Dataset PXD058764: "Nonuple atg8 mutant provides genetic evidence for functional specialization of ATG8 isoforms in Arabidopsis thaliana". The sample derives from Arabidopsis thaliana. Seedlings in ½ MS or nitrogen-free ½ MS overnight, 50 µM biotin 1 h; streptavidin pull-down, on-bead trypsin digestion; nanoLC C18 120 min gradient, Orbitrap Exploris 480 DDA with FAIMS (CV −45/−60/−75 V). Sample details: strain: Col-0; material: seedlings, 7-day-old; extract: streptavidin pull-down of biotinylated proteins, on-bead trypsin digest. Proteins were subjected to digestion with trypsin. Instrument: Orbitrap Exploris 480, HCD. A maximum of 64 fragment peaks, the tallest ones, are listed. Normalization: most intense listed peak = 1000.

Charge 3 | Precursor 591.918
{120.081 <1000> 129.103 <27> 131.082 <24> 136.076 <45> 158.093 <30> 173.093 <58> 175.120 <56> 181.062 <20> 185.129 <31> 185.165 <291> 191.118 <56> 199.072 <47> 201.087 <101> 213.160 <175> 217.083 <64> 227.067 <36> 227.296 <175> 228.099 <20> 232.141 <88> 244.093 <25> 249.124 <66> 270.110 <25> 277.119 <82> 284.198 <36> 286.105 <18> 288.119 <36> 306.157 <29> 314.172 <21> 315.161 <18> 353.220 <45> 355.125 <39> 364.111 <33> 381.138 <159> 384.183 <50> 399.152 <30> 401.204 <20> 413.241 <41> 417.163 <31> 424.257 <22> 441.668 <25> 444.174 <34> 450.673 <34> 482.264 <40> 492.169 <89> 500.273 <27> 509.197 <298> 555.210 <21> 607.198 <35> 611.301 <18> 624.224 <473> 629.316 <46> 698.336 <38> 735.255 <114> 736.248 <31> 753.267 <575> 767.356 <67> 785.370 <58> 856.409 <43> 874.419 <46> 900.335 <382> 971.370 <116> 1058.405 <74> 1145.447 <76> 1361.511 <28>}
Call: VLAESESSAFEDQC[+45.9877]GR
Estimated confidence: confident, 99%
Mods: methylthio (MMTS) blocking on C14
Explained intensity: 87%
Precursor neutral mass: 1772.732 Da
Peak annotations:
m/z 175.120: y1
m/z 232.141: y2
m/z 381.138: y3
m/z 509.197: y4
m/z 624.224: y5
m/z 753.267: y6
m/z 900.335: y7
m/z 450.673: y7²⁺
m/z 971.370: y8
m/z 1058.405: y9
m/z 1145.447: y10
m/z 1361.511: y12
m/z 213.160: b2
m/z 284.198: b3
m/z 413.241: b4
m/z 500.273: b5
m/z 629.316: b6
m/z 874.419: b9
m/z 158.093: y1-NH3
m/z 364.111: y3-NH3
m/z 492.169: y4-NH3
m/z 607.198: y5-NH3
m/z 735.255: y6-H2O
m/z 736.248: y6-NH3
m/z 441.668: y7-H2O²⁺
m/z 482.264: b5-H2O
m/z 611.301: b6-H2O
m/z 698.336: b7-H2O
m/z 785.370: b8-H2O
m/z 856.409: b9-H2O
m/z 185.165: a2
m/z 173.093: internal AE-CO
m/z 185.129: internal LA
m/z 199.072: internal ES-H2O
m/z 201.087: internal AE
m/z 217.083: internal ES
m/z 244.093: internal DQ
m/z 249.124: internal FE-CO
m/z 270.110: internal AES-H2O
m/z 277.119: internal FE
m/z 288.119: internal AES
m/z 314.172: internal LAE
m/z 401.204: internal LAES
m/z 417.163: internal AESE
m/z 120.081: imm. F